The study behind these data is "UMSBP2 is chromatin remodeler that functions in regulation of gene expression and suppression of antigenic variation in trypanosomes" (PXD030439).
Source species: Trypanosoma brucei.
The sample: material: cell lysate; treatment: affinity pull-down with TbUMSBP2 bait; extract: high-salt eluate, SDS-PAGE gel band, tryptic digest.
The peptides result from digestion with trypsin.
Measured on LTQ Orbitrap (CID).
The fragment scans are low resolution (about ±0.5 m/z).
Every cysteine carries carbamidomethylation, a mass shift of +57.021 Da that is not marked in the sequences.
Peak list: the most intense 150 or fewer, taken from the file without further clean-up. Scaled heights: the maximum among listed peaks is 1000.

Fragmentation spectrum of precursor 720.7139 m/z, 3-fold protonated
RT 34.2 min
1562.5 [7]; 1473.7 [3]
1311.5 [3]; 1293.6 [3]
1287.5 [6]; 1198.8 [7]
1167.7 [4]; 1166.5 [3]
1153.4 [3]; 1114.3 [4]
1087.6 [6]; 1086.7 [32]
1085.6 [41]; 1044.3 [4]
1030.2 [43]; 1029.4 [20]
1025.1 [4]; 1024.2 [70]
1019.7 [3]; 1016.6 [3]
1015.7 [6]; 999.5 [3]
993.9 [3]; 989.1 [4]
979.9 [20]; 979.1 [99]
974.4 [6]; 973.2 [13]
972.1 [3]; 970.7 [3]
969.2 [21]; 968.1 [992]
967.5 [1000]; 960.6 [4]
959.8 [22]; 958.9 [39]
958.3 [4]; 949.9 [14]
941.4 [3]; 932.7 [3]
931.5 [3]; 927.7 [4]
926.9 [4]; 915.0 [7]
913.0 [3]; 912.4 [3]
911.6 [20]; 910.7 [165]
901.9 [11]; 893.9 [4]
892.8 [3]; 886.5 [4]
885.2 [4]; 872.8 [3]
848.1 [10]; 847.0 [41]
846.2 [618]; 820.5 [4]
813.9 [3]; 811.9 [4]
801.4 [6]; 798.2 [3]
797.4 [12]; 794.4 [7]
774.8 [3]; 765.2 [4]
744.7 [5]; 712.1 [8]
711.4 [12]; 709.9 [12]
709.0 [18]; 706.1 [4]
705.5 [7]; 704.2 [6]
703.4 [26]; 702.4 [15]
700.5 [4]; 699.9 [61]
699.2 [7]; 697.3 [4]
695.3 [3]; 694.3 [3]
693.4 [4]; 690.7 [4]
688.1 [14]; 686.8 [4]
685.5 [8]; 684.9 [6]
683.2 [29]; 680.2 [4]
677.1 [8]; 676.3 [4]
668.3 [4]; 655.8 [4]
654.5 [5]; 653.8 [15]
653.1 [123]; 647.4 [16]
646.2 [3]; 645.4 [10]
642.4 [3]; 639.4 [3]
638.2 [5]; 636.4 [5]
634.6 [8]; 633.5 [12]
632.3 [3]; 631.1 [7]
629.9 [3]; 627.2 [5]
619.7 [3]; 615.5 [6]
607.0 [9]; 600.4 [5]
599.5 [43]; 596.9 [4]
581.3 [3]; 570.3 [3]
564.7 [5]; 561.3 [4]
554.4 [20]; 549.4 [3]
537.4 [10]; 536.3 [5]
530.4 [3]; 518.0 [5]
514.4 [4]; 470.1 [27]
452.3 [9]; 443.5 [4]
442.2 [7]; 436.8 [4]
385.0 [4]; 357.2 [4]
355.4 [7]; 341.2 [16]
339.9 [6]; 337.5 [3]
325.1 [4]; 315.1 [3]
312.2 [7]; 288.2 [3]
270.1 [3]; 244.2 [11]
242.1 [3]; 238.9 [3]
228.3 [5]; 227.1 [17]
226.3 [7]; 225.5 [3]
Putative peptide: IINEPTAAAIAYGLDKADEGK - probable
Molecular formula: C95H154N24O33
Explained intensity: 51%
Cleavages seen: 6 of 20
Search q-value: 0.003
Labelled peaks: b4 470.1, b19^3+ 653.1, y20^3+ 683.2, b14^2+ 699.9, y17^2+ 846.2, y18^2+ 910.7, y19^2+ 967.5, b19^2+ 979.1, y20^2+ 1024.2